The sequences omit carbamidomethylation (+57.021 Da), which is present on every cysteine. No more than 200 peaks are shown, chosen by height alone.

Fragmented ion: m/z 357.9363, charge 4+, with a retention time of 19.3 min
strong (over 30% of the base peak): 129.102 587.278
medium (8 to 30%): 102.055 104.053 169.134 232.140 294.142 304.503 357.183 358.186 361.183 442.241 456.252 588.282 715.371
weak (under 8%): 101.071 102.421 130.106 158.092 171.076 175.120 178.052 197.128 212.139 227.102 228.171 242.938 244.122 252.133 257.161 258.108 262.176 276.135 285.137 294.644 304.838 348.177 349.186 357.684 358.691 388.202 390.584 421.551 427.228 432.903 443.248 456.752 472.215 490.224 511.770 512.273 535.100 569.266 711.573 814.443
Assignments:
ion	m/z
y1 +R	175.12
y2 +G	232.14
y3 +E	361.18
y4 +E	490.22
y5 +P	587.28
y5++	294.14
y6 +K	715.37
y7 +V	814.44
y8++ +P	456.25
y8+++	304.50
y11+++ +KQE	432.90
b3 +MKQ	388.20
y1-NH3	158.09
y4-H2O	472.22
y5-H2O	569.27
y5-H2O++	285.14
y6-H2O++	349.19
y9-H2O++	511.77
b6-H2O++	348.18
int(PV-CO)	169.13
int(PV)	197.13
int(EP)	227.10
int(VK)	228.17
int(KQ)	257.16
int(QE)	258.11
imm. Q	101.07
imm. E	102.06
imm. M	104.05
y5++ isotope	294.64
y8+++ isotope	304.84
y8++ isotope	456.75
y9-H2O++ isotope	512.27
y5 isotope	588.28
ID: MKQEPVKPEEGR isolated at M+1, fairly confident, 90%
Theoretical neutral mass: 1426.7238 Da; Intensity explained: 64%; Bonds covered: 10 of 11; Source protein: Transforming protein RhoA (RHOA, P61586); Residues: 134-145; Organism: Homo sapiens

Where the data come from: The sample under study is from Homo sapiens. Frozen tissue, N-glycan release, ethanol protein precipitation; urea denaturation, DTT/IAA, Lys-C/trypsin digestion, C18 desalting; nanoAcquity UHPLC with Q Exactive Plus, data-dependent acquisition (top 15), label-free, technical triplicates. Recorded for this sample: material: lung tissue; clinical group: lung adenocarcinoma tumor; method: nanoLC-MS/MS, Q Exactive Plus, data-dependent, label-free. Proteolysis: trypsin. Ion dissociation was performed by HCD.